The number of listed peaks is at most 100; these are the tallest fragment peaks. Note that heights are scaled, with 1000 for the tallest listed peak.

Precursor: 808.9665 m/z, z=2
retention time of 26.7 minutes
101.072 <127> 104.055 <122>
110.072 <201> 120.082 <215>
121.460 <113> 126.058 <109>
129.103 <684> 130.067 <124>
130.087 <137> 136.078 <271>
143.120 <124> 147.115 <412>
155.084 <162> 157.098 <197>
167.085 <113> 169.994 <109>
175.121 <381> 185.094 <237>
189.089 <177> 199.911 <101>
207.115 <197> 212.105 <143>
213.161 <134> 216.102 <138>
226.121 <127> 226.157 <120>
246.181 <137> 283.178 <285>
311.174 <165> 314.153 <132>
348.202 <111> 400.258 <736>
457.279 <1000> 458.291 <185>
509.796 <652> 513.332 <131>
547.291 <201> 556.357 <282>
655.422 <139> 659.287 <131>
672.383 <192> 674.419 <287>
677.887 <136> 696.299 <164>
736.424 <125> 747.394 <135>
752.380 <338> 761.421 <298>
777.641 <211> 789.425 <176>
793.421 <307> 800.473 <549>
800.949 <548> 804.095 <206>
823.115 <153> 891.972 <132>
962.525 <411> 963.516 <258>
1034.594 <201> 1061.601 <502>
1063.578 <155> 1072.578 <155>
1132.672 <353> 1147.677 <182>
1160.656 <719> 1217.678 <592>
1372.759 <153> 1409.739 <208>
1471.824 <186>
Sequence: RYFGVEPLVVGPGVK
Confidence: 90%
Competing matches: none
Formula: C77H121N19O19
Bond coverage: 7 of 14
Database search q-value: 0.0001
Protein match: Type III pantothenate kinase (coaX, A0A8S0WLA8)
Location: 79-93
Residues the ladder does not order: R1-E6, P7-L8, P12-G13
Annotation: {"120.082": "F immonium", "129.103": "y1-H2O+", "130.087": "y1-NH3+", "136.078": "Y immonium", "147.115": "y1+", "212.105": "internal GPG", "246.181": "y2+", "311.174": "internal VGPG", "400.258": "y4+", "457.279": "y5+", "556.357": "y6+", "655.422": "y7+", "752.380": "b6+", "962.525": "b8+", "1061.601": "b9+", "1132.672": "y12-H2O+", "1160.656": "b10+", "1217.678": "b11+"}

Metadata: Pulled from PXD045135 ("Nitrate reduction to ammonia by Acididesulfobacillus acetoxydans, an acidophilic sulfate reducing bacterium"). Organism(s): Acididesulfobacillus acetoxydans. Experimental condition: strain: DSM 29876; material: cells; medium: anoxic basal medium with glycerol and yeast extract; time: mid-exponential phase; treatment: sulfate as electron acceptor (20 mM sulfate). Protease: trypsin. Instrument = Orbitrap Exploris 480; fragmentation = HCD.